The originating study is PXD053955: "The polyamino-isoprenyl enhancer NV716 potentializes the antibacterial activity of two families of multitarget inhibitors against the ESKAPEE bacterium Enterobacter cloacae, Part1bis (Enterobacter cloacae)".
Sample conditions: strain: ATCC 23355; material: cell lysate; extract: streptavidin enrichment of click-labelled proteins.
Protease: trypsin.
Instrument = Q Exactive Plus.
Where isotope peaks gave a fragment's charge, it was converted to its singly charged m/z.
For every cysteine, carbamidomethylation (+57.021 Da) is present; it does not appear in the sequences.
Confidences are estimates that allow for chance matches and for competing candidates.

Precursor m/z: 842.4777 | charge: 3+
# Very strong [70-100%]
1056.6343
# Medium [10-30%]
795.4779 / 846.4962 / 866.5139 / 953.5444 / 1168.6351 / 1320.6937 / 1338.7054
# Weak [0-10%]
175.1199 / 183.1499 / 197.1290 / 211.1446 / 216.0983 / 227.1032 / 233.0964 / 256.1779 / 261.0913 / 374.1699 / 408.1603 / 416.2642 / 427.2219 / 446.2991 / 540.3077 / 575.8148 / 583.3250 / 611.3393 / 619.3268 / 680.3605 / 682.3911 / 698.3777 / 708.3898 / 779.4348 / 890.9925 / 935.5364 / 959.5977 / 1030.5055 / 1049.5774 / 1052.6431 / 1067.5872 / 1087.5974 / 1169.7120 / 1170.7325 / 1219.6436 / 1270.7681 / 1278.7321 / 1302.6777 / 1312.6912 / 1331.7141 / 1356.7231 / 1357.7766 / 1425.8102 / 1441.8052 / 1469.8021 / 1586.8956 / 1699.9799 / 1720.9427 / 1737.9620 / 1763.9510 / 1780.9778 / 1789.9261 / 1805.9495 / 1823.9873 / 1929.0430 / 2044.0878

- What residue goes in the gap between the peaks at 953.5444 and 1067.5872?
  With a residue mass of 114.0429, asparagine (N) matches the gap of 114.0428.

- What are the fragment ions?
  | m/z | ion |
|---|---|
| 1056.6343 | y10 |
| 1168.6351 | b11 |
| 1338.7054 | b13-H2O |
| 866.5139 | b8 |
| 846.4962 | y8 |
| 795.4779 | b7 |
| 953.5444 | b9 |
| 682.3911 | b6 |
| 1469.8021 | b14 |
| 1067.5872 | b10 |
| 1441.8052 | a14 |
| 183.1499 | internal IP-CO |
| 1270.7681 | y12 |
| 611.3393 | internal PETVLA |
| 1169.7120 | y11 |
| 1356.7231 | b13 |
| 575.8148 | b11-H2O++ |
| 227.1032 | internal PE |
| 446.2991 | y4 |
| 619.3268 | b12-H2O++ |
| 216.0983 | internal NT |
| 211.1446 | internal IP |
| 1049.5774 | b10-H2O |
| 540.3077 | internal PETVL |
| 256.1779 | b2 |
| 427.2219 | internal PETV |
| 374.1699 | internal ASNT |
| 583.3250 | b5 |
| 935.5364 | b9-H2O |

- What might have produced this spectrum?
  {"VRPETVLASNTSTIPISELASVLK": 0.99}

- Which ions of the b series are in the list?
  b2, b5, b6, b7, b8, b9, b10, b11, b13 and b14.

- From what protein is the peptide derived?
  Fatty acid oxidation complex subunit alpha (fadB, Q9F0Y7), residues 418 to 441 (other genes whose proteins hold it: 1).